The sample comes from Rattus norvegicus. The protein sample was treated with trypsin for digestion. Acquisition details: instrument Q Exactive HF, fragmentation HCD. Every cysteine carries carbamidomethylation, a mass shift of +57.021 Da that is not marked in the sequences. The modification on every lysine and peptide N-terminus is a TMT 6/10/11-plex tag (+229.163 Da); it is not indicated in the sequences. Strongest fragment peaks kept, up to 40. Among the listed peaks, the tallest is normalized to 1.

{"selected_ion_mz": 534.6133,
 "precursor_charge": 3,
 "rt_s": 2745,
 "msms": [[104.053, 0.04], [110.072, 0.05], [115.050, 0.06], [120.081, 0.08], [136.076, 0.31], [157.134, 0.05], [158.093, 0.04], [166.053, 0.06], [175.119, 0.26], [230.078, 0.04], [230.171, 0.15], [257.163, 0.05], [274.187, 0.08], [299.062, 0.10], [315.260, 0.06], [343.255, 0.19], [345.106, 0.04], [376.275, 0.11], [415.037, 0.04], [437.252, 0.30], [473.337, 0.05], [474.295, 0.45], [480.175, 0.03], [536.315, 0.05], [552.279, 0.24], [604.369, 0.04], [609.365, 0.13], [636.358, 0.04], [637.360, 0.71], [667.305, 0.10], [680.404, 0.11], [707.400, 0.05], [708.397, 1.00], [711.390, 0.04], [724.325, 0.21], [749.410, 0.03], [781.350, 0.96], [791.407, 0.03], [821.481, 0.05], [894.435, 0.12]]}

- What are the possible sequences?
  1. LMYAIGGDDYVR: 0.99

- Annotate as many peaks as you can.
  175.119 → y1 +R
274.187 → y2 +V
437.252 → y3 +Y
552.279 → y4 +D
667.305 → y5 +D
724.325 → y6 +G
781.350 → y7 +G
894.435 → y8 +I
343.255 → b1 +L
474.295 → b2 +M
637.360 → b3 +Y
708.397 → b4 +A
821.481 → b5 +I
158.093 → y1-NH3
257.163 → y2-NH3
315.260 → a1
609.365 → a3
680.404 → a4
115.050 → int. GG
230.078 → int. GGD
345.106 → int. GGDD
104.053 → imm(M)
136.076 → imm(Y)
230.171 → whole tag

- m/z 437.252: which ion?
  The peak at m/z 437.252 comes from y3, that is, the last 3 residues (YVR), charge 1+.